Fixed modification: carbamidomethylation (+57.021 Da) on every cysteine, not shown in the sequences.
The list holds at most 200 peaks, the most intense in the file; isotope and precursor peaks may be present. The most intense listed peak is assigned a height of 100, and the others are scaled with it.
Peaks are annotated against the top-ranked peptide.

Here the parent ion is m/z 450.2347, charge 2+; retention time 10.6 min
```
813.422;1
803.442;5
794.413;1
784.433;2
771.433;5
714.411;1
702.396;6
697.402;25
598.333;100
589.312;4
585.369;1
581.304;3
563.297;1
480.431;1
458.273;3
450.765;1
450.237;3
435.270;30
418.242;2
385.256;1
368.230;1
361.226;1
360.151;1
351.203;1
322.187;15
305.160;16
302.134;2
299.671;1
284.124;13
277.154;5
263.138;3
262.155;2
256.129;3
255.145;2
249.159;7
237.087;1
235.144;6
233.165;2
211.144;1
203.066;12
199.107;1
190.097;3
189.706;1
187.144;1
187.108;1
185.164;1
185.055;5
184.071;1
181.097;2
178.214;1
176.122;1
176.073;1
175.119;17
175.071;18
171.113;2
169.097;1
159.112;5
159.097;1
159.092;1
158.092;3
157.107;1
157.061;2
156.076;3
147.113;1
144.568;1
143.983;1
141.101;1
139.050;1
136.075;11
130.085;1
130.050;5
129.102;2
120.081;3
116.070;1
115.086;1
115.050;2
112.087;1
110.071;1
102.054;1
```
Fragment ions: 175.119 = y(1), 322.187 = y(2), 435.270 = y(3), 598.333 = y(4), 299.671 = y(4)^2, 697.402 = y(5), 784.433 = y(6), 203.066 = b(2), 302.134 = b(3), 157.107 = y(1)-18, 158.092 = y(1)-17, 305.160 = y(2)-17, 418.242 = y(3)-17, 581.304 = y(4)-17, 185.055 = b(2)-18, 284.124 = b(3)-18, 175.071 = a(2), 450.237 = precursor^2, 159.112 = int SV-28, 169.097 = int SV-18, 187.108 = int SV, 235.144 = int VY-28, 249.159 = int YI-28, 263.138 = int VY, 277.154 = int YI, 112.087 = imm. R-17, 120.081 = imm. F, 136.075 = imm. Y, 159.097 = y(1)-17 isotope, 176.073 = a(2) isotope, 176.122 = y(1) isotope
Proposed peptides:
  DSVYIFR (high, 99%)
Monoisotopic mass: 898.4549 Da; Explained intensity: 81%; Bond coverage: 6 of 6; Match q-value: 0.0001; Residues whose order the peaks leave open: none

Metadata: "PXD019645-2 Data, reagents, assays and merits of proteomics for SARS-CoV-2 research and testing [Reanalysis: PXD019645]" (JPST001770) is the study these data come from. Proteolytic enzyme: trypsin. The instrument was Orbitrap Fusion Lumos.